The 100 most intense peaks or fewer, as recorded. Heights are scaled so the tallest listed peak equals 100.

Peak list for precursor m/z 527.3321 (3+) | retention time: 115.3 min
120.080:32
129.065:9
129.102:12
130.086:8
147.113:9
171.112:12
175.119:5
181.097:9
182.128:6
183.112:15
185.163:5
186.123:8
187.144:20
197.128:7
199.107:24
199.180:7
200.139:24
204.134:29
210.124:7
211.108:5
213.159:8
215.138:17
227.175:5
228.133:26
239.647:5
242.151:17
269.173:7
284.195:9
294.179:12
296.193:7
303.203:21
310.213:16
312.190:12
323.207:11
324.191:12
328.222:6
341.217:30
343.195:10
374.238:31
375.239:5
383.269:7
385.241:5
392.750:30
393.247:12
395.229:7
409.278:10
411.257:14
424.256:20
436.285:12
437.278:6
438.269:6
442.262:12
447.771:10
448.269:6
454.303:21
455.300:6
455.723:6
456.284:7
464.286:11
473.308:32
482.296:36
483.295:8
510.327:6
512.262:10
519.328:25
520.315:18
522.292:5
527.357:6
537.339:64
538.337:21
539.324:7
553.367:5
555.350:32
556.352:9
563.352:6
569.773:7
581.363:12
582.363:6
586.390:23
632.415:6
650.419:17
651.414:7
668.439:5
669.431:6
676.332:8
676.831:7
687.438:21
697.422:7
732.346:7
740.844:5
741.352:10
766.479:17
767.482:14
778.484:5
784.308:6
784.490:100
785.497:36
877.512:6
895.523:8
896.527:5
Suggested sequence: QVILTLQPTLVAVGK [0.99]
Modifications: none
Elemental formula: C73H130N18O20
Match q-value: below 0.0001
Residues the ladder does not order: Q1-V2
Ions assigned: y1-H2O at 129.102 | y1-NH3 at 130.086 | y1 at 147.113 | int VA at 171.112 | int PT-H2O at 181.097 | int VI-CO at 185.163 | y2-H2O at 186.123 | int LT-CO at 187.144 | int LT-H2O at 197.128 | int PT at 199.107 | int IL-CO at 199.180 | a2 at 200.139 | y2 at 204.134 | b2-H2O at 210.124 | b2-NH3 at 211.108 | int VI at 213.159 | int LT at 215.138 | int IL at 227.175 | b2 at 228.133 | int LQ at 242.151 | int LVA at 284.195 | int PTL-H2O at 294.179 | y3 at 303.203 | int ILT-H2O at 310.213 | int PTL at 312.190 | b3-H2O at 323.207 | b3-NH3 at 324.191 | int ILT at 328.222 | b3 at 341.217 | int TLQ at 343.195 | y4 at 374.238 | y4 isotope at 375.239 | int TLVA at 385.241 | y8 2+ at 392.750 | y8 2+ isotope at 393.247 | int PTLV at 411.257 | b4-H2O at 436.285 | b4-NH3 at 437.278 | y9-H2O 2+ at 447.771 | y9-H2O 2+ isotope at 448.269 | b4 at 454.303 | y5-NH3 at 456.284 | y5 at 473.308 | int PTLVA at 482.296 | int PTLVA isotope at 483.295 | a5 at 527.357 | b5-H2O at 537.339 | b5 at 555.350 | b5 isotope at 556.352 | int PTLVAV at 581.363 | int PTLVAV isotope at 582.363 | y6 at 586.390 | b6-H2O at 650.419 | b6-NH3 at 651.414 | b6 at 668.439 | y7-H2O at 669.431 | y7 at 687.438 | y8-H2O at 766.479 | y8-H2O isotope at 767.482 | b7-H2O at 778.484 | y8 at 784.490 | y8 isotope at 785.497 | y9-NH3 at 895.523 | y9-NH3 isotope at 896.527

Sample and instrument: The biological source of the sample is Homo sapiens. The sample: material: L-PRF conditioned medium; extract: conditioned medium, 3 kDa ultrafiltration. Digestion of the proteins employed trypsin. The measurements used LTQ Orbitrap Elite as the mass spectrometer and HCD for fragmentation.